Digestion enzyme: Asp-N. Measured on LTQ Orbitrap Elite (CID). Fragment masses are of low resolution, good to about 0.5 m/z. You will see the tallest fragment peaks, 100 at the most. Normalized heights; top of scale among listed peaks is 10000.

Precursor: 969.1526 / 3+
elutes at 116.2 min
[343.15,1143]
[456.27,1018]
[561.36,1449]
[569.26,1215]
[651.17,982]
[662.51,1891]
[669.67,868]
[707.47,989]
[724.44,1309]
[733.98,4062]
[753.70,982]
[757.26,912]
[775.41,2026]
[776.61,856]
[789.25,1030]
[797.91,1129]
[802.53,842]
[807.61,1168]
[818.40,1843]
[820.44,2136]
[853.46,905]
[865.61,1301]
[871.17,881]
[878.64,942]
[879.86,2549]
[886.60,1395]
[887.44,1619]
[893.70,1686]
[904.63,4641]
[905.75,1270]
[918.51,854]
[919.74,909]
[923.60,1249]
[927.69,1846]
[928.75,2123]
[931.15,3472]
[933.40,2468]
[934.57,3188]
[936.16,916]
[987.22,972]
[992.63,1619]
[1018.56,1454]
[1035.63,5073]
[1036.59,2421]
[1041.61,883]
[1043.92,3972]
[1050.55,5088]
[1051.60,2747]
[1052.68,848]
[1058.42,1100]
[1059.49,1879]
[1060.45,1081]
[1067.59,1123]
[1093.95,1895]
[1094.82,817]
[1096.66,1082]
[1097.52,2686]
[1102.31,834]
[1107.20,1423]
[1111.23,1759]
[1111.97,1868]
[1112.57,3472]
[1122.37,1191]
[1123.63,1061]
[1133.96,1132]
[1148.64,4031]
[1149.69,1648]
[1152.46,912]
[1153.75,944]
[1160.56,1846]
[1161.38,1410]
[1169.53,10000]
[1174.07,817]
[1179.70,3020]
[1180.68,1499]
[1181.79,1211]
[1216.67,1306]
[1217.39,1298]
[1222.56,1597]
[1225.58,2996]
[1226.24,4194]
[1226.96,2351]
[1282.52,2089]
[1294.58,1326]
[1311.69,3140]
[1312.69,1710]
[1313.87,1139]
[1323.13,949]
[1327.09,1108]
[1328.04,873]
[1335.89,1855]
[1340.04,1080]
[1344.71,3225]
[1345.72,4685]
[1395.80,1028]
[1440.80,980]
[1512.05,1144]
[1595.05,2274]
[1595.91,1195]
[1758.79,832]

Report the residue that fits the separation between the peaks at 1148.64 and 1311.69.
The difference is 163.05, which corresponds to tyrosine (Y), residue mass 163.06.

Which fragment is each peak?
343.15	b3
456.27	b4
561.36	y5
662.51	y6
724.44	b13-H2O^2
775.41	y7
776.61	y7 iso1
797.91	b14^2
820.44	b7
904.63	y8
905.75	y8 iso1
928.75	y16^2
931.15	y24^3
936.16	b16^2
992.63	b17-H2O^2
1018.56	y9-NH3
1035.63	y9
1036.59	y9 iso1
1043.92	y18^2
1050.55	b9
1051.60	b9 iso1
1148.64	y10
1149.69	y10 iso1
1169.53	y20^2
1179.70	b10
1180.68	b10 iso1
1225.58	y21^2
1282.52	y22^2
1311.69	y11
1312.69	y11 iso1
1335.89	b23-H2O^2
1344.71	b23^2
1395.80	y24^2
1440.80	y12

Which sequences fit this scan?
1) DLNILNHMVETNAEYLMELTNKTKA (confidence 99%)

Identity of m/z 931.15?
m/z: 931.15 | Ion: y24^3 | Description: the last 24 residues (LNILNHMVETNAEYLMELTNKTKA), charge 3+